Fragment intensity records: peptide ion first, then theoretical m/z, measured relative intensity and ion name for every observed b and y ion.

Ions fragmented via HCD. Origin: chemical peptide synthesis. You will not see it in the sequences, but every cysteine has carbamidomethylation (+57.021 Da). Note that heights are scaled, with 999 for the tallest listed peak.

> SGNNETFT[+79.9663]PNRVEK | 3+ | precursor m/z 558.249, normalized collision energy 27
145.061: 529 = b2
147.113: 579 = y1
259.104: 170 = b3
276.155: 130 = y2
371.714: 659 = y6^2
373.147: 130 = b4
375.224: 90 = y3
462.221: 240 = y7^2
535.755: 749 = y8^2
586.279: 999 = y9^2
650.800: 310 = y10^2
707.822: 829 = y11^2
742.421: 500 = y6
764.843: 569 = y12^2
793.354: 370 = y13^2
923.435: 150 = y7

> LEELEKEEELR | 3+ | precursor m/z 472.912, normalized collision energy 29
175.119: 170 = y1
243.134: 519 = b2
288.203: 330 = y2
372.177: 120 = b3
402.217: 250 = y6^2
417.246: 130 = y3
466.738: 160 = y7^2
523.280: 410 = y8^2
546.288: 270 = y4
587.801: 999 = y9^2
652.322: 969 = y10^2
675.331: 509 = y5
803.426: 340 = y6
932.468: 250 = y7
1045.552: 60 = y8

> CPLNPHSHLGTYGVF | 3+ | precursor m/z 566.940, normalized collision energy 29
166.086: 959 = y1
265.155: 60 = y2
371.175: 160 = b3
472.214: 50 = b8^2
485.218: 170 = b4
528.756: 70 = b9^2
557.267: 70 = b10^2
586.287: 40 = y5
607.790: 140 = b11^2
689.322: 110 = b12^2
717.833: 999 = b13^2
719.329: 50 = b6
767.367: 90 = b14^2
943.420: 40 = b8

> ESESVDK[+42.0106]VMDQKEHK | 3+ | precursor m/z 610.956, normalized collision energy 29
147.113: 50 = y1
217.082: 90 = b2
284.172: 80 = y2
335.188: 10 = y5^2
392.701: 30 = y6^2
413.214: 30 = y3
458.221: 50 = y7^2
507.755: 110 = y8^2
541.309: 40 = y4
592.808: 260 = y9^2
650.322: 999 = y10^2
669.368: 90 = y5
699.856: 440 = y11^2
743.372: 689 = y12^2
784.395: 80 = y6
807.893: 210 = y13^2
851.409: 90 = y14^2
915.435: 210 = y7
916.426: 40 = b8
1014.504: 130 = y8
1184.609: 10 = y9
1299.636: 30 = y10

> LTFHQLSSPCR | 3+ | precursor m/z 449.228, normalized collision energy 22
175.119: 20 = y1
215.139: 210 = b2
216.605: 170 = y3^2
260.121: 70 = y4^2
303.637: 20 = y5^2
314.166: 50 = b5^2
335.150: 20 = y2
362.207: 20 = b3
370.708: 60 = b6^2
414.224: 70 = b7^2
432.202: 450 = y3
457.740: 30 = b8^2
492.738: 190 = y8^2
499.266: 20 = b4
519.234: 330 = y4
566.272: 849 = y9^2
606.266: 400 = y5
616.796: 999 = y10^2
627.325: 110 = b5
719.350: 90 = y6
740.409: 70 = b6
827.441: 30 = b7
847.409: 140 = y7
914.473: 20 = b8

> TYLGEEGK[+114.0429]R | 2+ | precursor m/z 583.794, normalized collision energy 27
175.119: 30 = y1
265.118: 679 = b2
378.202: 110 = b3
395.196: 20 = y6^2
417.257: 10 = y2
435.224: 20 = b4
451.738: 430 = y7^2
474.278: 130 = y3
533.270: 80 = y8^2
564.266: 20 = b5
603.321: 180 = y4
693.309: 10 = b6
732.363: 140 = y5
789.385: 999 = y6
902.469: 889 = y7
992.468: 10 = b8
1065.532: 10 = y8

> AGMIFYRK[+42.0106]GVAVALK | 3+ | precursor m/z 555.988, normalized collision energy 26
129.066: 20 = b2
147.113: 20 = y1
260.106: 120 = b3
260.197: 20 = y2
331.234: 20 = y3
373.190: 30 = b4
430.302: 10 = y4
492.322: 40 = y9^2
501.340: 30 = y5
533.779: 20 = b9^2
573.853: 240 = y10^2
647.388: 999 = y11^2
657.429: 10 = y7
703.930: 619 = y12^2
769.450: 150 = y13^2
797.961: 240 = y14^2
827.535: 10 = y8

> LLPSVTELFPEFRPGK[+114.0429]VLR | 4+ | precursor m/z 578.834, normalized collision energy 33
175.119: 20 = y1
227.175: 60 = b2
438.254: 260 = y10^3
487.277: 20 = y11^3
543.830: 170 = y8^2
608.352: 110 = y9^2
656.878: 999 = y10^2
696.053: 40 = y17^3
730.412: 140 = y11^2
740.419: 50 = b7
783.484: 20 = y6
786.954: 60 = y12^2
851.475: 60 = y13^2
853.503: 20 = b8
901.999: 100 = y14^2
951.533: 40 = y15^2
995.049: 60 = y16^2

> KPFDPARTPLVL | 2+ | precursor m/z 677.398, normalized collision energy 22
132.102: 20 = y1
226.155: 160 = b2
231.170: 50 = y2
373.223: 40 = b3
385.250: 20 = y7^2
441.307: 50 = y4
488.250: 659 = b4
505.775: 10 = b9^2
542.355: 10 = y5
562.317: 210 = b10^2
611.851: 999 = b11^2
613.351: 400 = y11^2
812.441: 30 = b7
866.546: 699 = y8
913.489: 40 = b8
981.573: 100 = y9
1123.626: 30 = b10
1128.641: 150 = y10
1225.694: 170 = y11

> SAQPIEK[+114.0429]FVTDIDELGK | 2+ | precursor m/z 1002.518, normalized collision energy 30
147.113: 40 = y1
159.076: 120 = b2
204.134: 220 = y2
287.135: 160 = b3
317.218: 150 = y3
384.188: 90 = b4
446.261: 110 = y4
497.272: 80 = b5
561.288: 150 = y5
626.314: 70 = b6
674.372: 150 = y6
689.864: 20 = y11^2
754.386: 60 = y12^2
789.399: 130 = y7
810.928: 30 = y13^2
859.454: 999 = y14^2
868.452: 70 = b7
890.447: 330 = y8
923.483: 40 = y15^2
989.515: 270 = y9
1015.521: 30 = b8
1114.589: 50 = b9
1136.583: 380 = y10
1378.721: 150 = y11
1507.764: 140 = y12
1620.848: 30 = y13
1717.901: 140 = y14

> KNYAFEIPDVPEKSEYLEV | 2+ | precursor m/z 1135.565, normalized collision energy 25
243.145: 20 = b2
406.208: 30 = b3
477.246: 50 = b4
523.276: 20 = y4
624.314: 110 = b5
739.351: 20 = y6
753.357: 180 = b6
809.909: 20 = b14^2
866.441: 999 = b7
867.446: 190 = y7
874.430: 120 = b15^2
955.962: 220 = b16^2
963.493: 20 = b8
1012.504: 390 = b17^2
1071.517: 30 = y18^2
1077.026: 579 = b18^2
1078.520: 140 = b9
1093.541: 360 = y9
1177.589: 350 = b10
1192.610: 120 = y10
1403.684: 20 = b12
1404.689: 360 = y12
1517.773: 20 = y13

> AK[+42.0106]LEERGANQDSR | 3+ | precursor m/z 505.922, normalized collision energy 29
242.150: 210 = b2
262.151: 190 = y2
355.234: 30 = b3
452.223: 20 = y8^2
516.745: 110 = y9^2
581.266: 280 = y10^2
619.279: 20 = y5
637.808: 999 = y11^2
722.861: 70 = y12^2
747.338: 10 = y7